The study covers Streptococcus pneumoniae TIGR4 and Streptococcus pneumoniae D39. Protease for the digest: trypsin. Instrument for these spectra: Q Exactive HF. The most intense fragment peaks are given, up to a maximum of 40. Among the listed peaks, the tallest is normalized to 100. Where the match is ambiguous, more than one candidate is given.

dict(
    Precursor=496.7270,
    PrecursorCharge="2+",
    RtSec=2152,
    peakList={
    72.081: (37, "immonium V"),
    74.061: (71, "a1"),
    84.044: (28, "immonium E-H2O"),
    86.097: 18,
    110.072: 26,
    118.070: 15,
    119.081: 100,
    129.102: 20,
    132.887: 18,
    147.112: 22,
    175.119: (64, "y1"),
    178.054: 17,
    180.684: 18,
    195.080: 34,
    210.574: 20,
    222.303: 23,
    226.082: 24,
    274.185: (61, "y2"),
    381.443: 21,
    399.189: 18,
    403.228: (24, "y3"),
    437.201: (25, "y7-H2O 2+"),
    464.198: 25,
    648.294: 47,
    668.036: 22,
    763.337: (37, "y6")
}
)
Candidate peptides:
#1 TQDNMEVR (confidence 98%)
Modified residues: none | Elemental formula: C38H65N13O16S | Calculated monoisotopic mass: 991.4393 Da | Precursor error: +0.2 ppm | Share of listed intensity explained: 42% | Cleavages seen: 4 of 7 | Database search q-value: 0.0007 | From protein: Uncharacterized protein (SPD_0547, A0A0H2ZNC3) | Protein positions: 134-141 | Protein's organism: Streptococcus pneumoniae | Order not fixed by the main ion series: T1-Q2, D3-M5